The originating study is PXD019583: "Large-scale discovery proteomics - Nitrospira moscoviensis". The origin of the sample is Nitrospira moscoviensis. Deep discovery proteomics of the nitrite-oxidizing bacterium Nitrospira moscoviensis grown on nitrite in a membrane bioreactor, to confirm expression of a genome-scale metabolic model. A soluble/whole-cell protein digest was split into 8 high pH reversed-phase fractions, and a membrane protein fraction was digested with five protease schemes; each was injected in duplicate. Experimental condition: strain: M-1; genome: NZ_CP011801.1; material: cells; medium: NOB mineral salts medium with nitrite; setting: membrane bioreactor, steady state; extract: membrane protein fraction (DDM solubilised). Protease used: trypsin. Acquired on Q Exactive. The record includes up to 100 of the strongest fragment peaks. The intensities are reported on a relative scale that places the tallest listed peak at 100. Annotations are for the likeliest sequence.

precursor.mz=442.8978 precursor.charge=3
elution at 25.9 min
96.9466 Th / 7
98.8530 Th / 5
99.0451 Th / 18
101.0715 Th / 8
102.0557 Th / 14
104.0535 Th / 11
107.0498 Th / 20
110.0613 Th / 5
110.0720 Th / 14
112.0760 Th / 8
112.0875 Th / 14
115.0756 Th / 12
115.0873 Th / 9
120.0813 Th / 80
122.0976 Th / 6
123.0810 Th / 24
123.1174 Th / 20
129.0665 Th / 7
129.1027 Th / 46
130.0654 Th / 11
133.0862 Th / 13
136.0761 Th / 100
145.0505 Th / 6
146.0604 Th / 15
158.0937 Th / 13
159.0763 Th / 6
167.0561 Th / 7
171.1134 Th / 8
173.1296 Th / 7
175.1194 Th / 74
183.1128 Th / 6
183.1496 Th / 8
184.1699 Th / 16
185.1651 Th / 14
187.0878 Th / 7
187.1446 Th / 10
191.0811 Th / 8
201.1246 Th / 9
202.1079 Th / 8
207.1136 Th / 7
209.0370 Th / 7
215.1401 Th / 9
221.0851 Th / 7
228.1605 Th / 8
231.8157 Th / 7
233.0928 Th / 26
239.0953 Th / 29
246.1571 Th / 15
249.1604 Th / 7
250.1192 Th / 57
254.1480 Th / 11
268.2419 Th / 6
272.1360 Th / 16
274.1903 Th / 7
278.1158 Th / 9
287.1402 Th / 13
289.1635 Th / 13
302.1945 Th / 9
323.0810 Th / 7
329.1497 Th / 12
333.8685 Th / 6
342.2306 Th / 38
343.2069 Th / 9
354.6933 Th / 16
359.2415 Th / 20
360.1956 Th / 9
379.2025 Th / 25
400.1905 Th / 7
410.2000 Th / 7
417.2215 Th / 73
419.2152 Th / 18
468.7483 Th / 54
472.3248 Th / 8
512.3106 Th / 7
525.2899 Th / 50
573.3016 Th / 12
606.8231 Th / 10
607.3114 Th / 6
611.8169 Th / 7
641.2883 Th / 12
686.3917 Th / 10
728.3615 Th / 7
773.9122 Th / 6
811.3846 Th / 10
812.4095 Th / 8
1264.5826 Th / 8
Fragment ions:
- y1 +R, 175.1194
- y2 +N, 289.1635
- y3 +A, 360.1956
- y4 +G, 417.2215
- y6 +GV, 573.3016
- y7 +L, 686.3917
- y8(2+) +E[Cation:Na], 419.2152
- y9(2+) +V, 468.7483
- y10(2+) +L, 525.2899
- y11(2+) +Y, 606.8231
- b2 +NY, 278.1158
- b5 +LVE[Cation:Na], 641.2883
- b7 +LG, 811.3846
- y1-17, 158.0937
- y2-17, 272.1360
- y4-17, 400.1905
- y8-18(2+), 410.2000
- a2, 250.1192
- R-17 immonium, 112.0875
- Y immonium, 136.0761
Best match: NYLVELGVGANR with a sodium ion in place of a proton (+21.982 Da); the site is not settled
Estimated probability: 0.90
Not ruled out: none found